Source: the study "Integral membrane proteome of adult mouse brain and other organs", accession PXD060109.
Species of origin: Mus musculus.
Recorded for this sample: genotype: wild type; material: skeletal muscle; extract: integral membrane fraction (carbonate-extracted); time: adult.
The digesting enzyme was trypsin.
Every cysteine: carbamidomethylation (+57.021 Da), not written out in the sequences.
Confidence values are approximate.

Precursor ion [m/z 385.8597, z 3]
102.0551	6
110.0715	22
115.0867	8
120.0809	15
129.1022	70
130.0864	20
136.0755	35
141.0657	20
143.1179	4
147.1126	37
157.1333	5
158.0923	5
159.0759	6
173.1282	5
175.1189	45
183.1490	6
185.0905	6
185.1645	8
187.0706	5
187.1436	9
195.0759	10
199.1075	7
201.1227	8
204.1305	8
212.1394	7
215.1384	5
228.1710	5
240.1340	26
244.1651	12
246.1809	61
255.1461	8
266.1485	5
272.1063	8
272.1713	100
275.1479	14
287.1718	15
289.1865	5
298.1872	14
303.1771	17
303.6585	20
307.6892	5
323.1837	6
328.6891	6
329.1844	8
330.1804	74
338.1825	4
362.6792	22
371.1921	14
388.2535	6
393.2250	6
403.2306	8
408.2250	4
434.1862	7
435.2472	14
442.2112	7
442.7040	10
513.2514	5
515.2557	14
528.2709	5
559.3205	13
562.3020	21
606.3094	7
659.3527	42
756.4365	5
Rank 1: (+27.99)-LRHNGYDPR
Certainty: 0.85
Other candidates: none of these - 0.15
Formula: C49H74N18O15; Precursor error: -0.7 ppm; Matched intensity: 30%; Backbone bonds with an ion: 6 of 8; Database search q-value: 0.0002; Protein match: Creatine kinase S-type, mitochondrial (Ckmt2, Q6P8J7); Taxon: Mus musculus; Order not fixed by the main ion series: L1-R2, Y6-D7
Assignments: 110.0715 (immonium H); 136.0755 (immonium Y); 158.0923 (y(1)-NH3); 175.1189 (y(1)); 255.1461 (y(2)-NH3); 272.1713 (y(2)); 275.1479 (b(4)^2); 298.1872 (b(2)); 303.6585 (b(5)^2); 434.1862 (b(7)-NH3^2); 435.2472 (b(3)); 442.7040 (b(7)^2); 606.3094 (b(5))